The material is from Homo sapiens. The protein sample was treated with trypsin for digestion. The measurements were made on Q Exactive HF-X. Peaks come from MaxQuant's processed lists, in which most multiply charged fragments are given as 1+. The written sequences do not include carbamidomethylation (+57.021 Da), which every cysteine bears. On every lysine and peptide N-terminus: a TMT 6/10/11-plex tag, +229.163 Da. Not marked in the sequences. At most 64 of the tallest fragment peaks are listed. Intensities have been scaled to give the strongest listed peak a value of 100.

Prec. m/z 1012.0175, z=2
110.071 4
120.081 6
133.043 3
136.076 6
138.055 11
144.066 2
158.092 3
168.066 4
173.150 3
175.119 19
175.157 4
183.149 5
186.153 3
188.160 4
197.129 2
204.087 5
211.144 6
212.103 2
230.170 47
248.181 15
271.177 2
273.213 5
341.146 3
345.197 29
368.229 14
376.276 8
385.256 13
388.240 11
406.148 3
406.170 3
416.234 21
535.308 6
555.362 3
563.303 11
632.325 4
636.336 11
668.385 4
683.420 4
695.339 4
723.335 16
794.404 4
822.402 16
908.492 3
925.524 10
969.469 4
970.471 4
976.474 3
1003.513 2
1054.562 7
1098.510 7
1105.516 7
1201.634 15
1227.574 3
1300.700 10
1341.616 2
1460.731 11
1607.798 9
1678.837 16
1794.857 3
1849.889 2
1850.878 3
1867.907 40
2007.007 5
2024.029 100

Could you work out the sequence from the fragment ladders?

The precursor at m/z 1012.0175, charge 2+, has a neutral mass of 2022.020 Da.

With water plus a proton (19.018) as the starting point, the y ladder from the C-terminus reads:
y1 175.119: +156.101 = R
y3 385.256: +210.137 = a gap, perhaps L/I + P
y5 555.362: +170.106 = a gap, perhaps A + V, or G + L/I
y6 683.420: +128.058 = Q
y8 925.524: +242.104 = a gap, perhaps N + Q
y9 1054.562: +129.038 = E
y10 1201.634: +147.072 = F
y11 1300.700: +99.066 = V
y12 1460.731: +160.031 = C(+57.02)
y13 1607.798: +147.067 = F
y14 1678.837: +71.039 = A
Remainder from the last y ion to MH+: 344.19 = D with the terminal +229.16

b-ion series, N-terminus onward, starting at 1.007 (a proton):
b1 345.197: +344.190 = D with the terminal +229.16
b2 416.234: +71.037 = A
b3 563.303: +147.069 = F
b4 723.335: +160.032 = C(+57.02)
b5 822.402: +99.067 = V
b6 969.469: +147.067 = F
b7 1098.510: +129.041 = E

Result: DAFCVFE[242.104]Q[170.106][210.137]R, incomplete where a mass is shown.

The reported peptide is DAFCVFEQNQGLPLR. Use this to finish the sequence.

The gap of 242.104 is QN, calculated 242.102.
The gap of 170.106 is GL, calculated 170.106.
The gap of 210.137 is PL, calculated 210.137.
Its calculated mass is 2022.020 Da, and the precursor gives 2022.020.

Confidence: 99%
Fragment ions: 175.119 -> y1, 385.256 -> y3, 555.362 -> y5, 683.420 -> y6, 925.524 -> y8, 1054.562 -> y9, 1201.634 -> y10, 1300.700 -> y11, 1460.731 -> y12, 1607.798 -> y13, 1678.837 -> y14, 345.197 -> b1, 416.234 -> b2, 563.303 -> b3, 723.335 -> b4, 822.402 -> b5, 969.469 -> b6, 1098.510 -> b7, 158.092 -> y1-NH3, 271.177 -> y2-NH3, 368.229 -> y3-NH3, 908.492 -> y8-NH3, 388.240 -> a2, 535.308 -> a3, 695.339 -> a4, 794.404 -> a5, 1003.513 -> prec-NH3^2, 183.149 -> internal-LP-CO, 211.144 -> internal-LP, 120.081 -> imm. F, 133.043 -> imm. C(cam), 230.170 -> cleaved tag, 970.471 -> b6 isotope